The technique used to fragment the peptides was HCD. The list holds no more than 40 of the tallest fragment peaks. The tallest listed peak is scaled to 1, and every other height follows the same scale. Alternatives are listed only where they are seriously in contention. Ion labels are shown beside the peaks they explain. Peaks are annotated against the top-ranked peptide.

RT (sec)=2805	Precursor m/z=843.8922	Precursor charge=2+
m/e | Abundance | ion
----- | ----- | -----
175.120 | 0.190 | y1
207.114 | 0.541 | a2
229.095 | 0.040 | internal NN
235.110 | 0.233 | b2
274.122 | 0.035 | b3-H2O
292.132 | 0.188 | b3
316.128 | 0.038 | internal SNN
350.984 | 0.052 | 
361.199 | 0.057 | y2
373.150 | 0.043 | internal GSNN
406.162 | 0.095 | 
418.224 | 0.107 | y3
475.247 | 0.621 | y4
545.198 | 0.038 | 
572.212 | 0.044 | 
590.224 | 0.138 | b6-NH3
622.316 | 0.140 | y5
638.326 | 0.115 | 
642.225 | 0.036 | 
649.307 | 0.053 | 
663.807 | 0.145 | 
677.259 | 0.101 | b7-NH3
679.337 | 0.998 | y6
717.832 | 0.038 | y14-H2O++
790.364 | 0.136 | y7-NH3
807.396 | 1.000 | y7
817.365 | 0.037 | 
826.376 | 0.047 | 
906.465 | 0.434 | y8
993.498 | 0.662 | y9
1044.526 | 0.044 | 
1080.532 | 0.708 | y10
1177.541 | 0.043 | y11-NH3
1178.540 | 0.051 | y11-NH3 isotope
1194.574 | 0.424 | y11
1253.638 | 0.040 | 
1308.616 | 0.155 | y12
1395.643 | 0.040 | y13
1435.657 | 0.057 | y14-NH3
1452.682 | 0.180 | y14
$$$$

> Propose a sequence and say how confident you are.
SFGSNNSSVQGFGGWR
Estimated probability: 99%